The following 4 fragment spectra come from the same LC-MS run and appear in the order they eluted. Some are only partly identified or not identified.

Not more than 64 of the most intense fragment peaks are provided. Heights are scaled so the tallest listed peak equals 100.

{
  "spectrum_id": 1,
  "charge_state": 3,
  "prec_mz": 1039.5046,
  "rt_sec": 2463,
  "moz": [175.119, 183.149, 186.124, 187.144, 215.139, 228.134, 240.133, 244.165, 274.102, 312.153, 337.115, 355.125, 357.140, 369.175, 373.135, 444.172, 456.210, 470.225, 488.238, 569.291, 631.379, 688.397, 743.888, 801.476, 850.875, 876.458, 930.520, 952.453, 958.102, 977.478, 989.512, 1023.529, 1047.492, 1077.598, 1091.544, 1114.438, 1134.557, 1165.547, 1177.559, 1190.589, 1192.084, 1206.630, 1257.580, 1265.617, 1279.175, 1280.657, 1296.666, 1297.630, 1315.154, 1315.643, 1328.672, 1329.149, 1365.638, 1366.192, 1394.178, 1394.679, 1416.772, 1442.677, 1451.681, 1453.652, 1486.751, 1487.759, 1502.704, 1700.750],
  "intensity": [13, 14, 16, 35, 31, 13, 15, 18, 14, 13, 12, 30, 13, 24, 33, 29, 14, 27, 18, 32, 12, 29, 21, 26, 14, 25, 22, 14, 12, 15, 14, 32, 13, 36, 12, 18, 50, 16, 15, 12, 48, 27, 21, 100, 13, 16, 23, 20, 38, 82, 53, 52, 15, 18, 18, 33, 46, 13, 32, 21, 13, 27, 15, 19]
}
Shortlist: {"LTDGTVFDSSYERNDPIEFELGSGQVIK": "firm, 99%"}
Calculated mass: 3115.4986 Da
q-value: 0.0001
Order not fixed by the main ion series: L1-T2, G4-T5, S9-D15, P16-I17, S23-G24, Q25-K28
Marked peaks: 244.165 (y4^2), 631.379 (y6), 688.397 (y7), 801.476 (y8), 930.520 (y9), 1077.598 (y10), 1206.630 (y11), 1416.772 (y13), 1134.557 (y20^2), 1192.084 (y21^2), 1265.617 (y22^2), 1315.154 (y23^2), 1394.178 (y25^2), 1451.681 (y26^2), 215.139 (b2), 488.238 (b5), 1700.750 (b15), 850.875 (b15^2), 1442.677 (y26-H2O^2), 312.153 (b3-H2O), 369.175 (b4-H2O), 470.225 (b5-H2O), 569.291 (b6-H2O), 1453.652 (b13-H2O), 187.144 (a2), 228.134 (int(QV)), 274.102 (int(TDG)), 1394.679 (y25^2 iso1)

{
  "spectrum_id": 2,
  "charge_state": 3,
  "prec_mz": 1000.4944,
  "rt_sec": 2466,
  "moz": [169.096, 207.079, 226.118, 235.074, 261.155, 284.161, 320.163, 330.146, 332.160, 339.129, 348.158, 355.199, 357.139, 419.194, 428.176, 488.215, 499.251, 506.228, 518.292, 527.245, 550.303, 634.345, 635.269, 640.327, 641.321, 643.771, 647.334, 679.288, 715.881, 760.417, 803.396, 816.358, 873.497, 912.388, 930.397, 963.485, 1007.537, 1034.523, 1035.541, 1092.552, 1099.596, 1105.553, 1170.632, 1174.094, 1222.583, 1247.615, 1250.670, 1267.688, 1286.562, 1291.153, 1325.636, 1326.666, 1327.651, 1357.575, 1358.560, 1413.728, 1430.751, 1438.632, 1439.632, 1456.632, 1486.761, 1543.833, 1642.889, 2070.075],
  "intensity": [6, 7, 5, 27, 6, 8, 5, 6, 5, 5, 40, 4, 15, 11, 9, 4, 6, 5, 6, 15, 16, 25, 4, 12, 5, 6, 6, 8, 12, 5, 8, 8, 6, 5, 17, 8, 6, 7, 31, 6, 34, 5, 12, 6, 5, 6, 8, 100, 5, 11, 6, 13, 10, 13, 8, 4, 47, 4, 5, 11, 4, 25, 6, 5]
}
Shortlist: {"M[Oxidation]SIASFYNPGSDAVIYPAPELLEKENK": "tentative, 50%", "M[Oxidation]SLASFYNPGSDAVIYPAPELLEKENK": "tentative, 50%"}
Leucine and isoleucine cannot be told apart here.
Marked peaks, assuming the first: 261.155 (y2), 518.292 (y4), 647.334 (y5), 760.417 (y6), 873.497 (y7), 1099.596 (y9), 550.303 (y9^2), 1170.632 (y10), 1267.688 (y11), 634.345 (y11^2), 1430.751 (y12), 715.881 (y12^2), 1543.833 (y13), 1642.889 (y14), 2070.075 (y19), 1035.541 (y19^2), 1092.552 (y20^2), 1174.094 (y21^2), 1247.615 (y22^2), 1291.153 (y23^2), 1326.666 (y24^2), 235.074 (b2), 348.158 (b3), 419.194 (b4), 506.228 (b5), 816.358 (b7), 930.397 (b8), 1357.575 (b13), 1456.632 (b14), 1250.670 (y11-NH3), 1413.728 (y12-NH3), 284.161 (b3-CH4SO), 330.146 (b3-H2O), 355.199 (b4-CH4SO), 488.215 (b5-H2O), 912.388 (b8-H2O), 1438.632 (b14-H2O), 207.079 (a2), 320.163 (a3), 169.096 (int(PA)), 332.160 (int(YPA)), 357.139 (int(PGSD)), 428.176 (int(PGSDA)), 527.245 (int(PGSDAV)), 1439.632 (b14-H2O iso1)

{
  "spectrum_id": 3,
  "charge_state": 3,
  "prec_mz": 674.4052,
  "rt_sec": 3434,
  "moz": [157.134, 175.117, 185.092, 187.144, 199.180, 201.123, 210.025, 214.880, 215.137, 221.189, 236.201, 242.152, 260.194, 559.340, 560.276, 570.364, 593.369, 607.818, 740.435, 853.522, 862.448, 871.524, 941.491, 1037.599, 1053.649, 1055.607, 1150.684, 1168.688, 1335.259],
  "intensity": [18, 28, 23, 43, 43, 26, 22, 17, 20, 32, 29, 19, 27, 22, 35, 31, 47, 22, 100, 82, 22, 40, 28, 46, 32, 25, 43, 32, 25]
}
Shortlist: {"KITNLTLSPSIIFGYLLK": "firm, 99%"}
Calculated mass: 2020.1972 Da
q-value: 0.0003
Order not fixed by the main ion series: K1-L5, T6-S8, G14-Y15, L17-K18
Marked peaks: 260.194 (y2), 187.144 (y3^2), 593.369 (y5), 740.435 (y6), 853.522 (y7), 1053.649 (y9), 1150.684 (y10), 570.364 (b5), 871.524 (b8), 1055.607 (b10), 1168.688 (b11), 1037.599 (b10-H2O), 185.092 (int(SP)), 201.123 (int(LS)), 215.137 (int(IT))

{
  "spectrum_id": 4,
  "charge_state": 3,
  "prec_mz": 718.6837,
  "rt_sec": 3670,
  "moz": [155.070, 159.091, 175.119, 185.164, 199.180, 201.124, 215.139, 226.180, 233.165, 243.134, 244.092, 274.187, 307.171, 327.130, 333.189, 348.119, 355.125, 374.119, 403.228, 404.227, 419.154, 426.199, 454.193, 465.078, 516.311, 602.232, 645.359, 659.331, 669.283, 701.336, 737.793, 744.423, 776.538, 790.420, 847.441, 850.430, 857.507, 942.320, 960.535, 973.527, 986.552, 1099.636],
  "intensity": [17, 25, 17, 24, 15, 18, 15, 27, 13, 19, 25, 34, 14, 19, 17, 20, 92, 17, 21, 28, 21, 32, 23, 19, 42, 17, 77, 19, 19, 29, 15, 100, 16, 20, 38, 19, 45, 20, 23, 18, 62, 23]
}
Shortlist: {"[Gln->pyro-Glu]-QDQVDDEELLELVELEVR": "firm, 99%"}
Calculated mass: 2153.0376 Da
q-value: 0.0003
Order not fixed by the main ion series: Q1-Q3, D5-E8
Marked peaks: 175.119 (y1), 274.187 (y2), 403.228 (y3), 516.311 (y4), 645.359 (y5), 744.423 (y6), 857.507 (y7), 986.552 (y8), 1099.636 (y9), 355.125 (b3), 454.193 (b4), 942.320 (b8), 327.130 (a3), 426.199 (a4), 215.139 (int(EL-CO)), 243.134 (int(EL)), 244.092 (int(DQ)), 374.119 (int(DEE))

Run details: Species: Nicotiana benthamiana. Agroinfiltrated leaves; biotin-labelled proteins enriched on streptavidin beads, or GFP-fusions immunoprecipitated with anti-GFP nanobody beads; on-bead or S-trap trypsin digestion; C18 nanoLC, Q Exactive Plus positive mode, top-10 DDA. Sample conditions: material: leaf; treatment: biotin labelling; extract: streptavidin enrichment of biotinylated proteins. The digestion used trypsin. Peptides were fragmented with HCD.